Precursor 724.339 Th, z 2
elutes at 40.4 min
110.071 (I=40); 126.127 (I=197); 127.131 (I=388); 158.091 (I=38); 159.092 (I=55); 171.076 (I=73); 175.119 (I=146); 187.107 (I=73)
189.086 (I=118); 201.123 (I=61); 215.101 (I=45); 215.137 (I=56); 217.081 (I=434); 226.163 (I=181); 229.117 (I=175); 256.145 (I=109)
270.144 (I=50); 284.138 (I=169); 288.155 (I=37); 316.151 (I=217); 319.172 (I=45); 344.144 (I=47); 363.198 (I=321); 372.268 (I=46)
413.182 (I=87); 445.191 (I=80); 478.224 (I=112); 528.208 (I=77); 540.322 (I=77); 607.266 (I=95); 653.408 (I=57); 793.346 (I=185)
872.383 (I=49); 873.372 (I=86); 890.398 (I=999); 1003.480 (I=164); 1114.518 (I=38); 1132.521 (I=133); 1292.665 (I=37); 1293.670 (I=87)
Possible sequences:
* TDVELPWEDTSR, probability 99%
Backbone bonds with an ion: 9 of 11; Taxon: Actinosynnema pretiosum; Order not shown by the fragments: T1-D2, T10-S11
Peak assignments:
158.09 y1-NH3
159.09 W immonium
175.12 y1
187.11 internal DV-CO
189.09 a2
201.12 internal VE-CO
215.10 internal DV
217.08 b2
229.12 internal VE
256.15 internal PW-CO
284.14 internal PW
288.16 a3
316.15 b3
344.14 internal DVE
363.20 y3
413.18 internal PWE
445.19 b4
478.22 y4
528.21 internal PWED
607.27 y5
793.35 y6
872.38 y7-H2O
873.37 y7-NH3
890.40 y7
1003.48 y8
1114.52 y9-H2O
1132.52 y9

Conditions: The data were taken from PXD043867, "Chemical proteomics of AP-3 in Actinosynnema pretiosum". The sample was prepared from Actinosynnema pretiosum. Experimental condition: strain: ATCC 31280; material: mycelium cell lysate; genotype: wild type; extract: photoaffinity probe pull-down, streptavidin enrichment; tmt mix: dead-YNE control probe (126) and QG-YNE AP-3 probe (127). The enzyme used for digestion was trypsin. Acquisition: HCD on Orbitrap Fusion Lumos.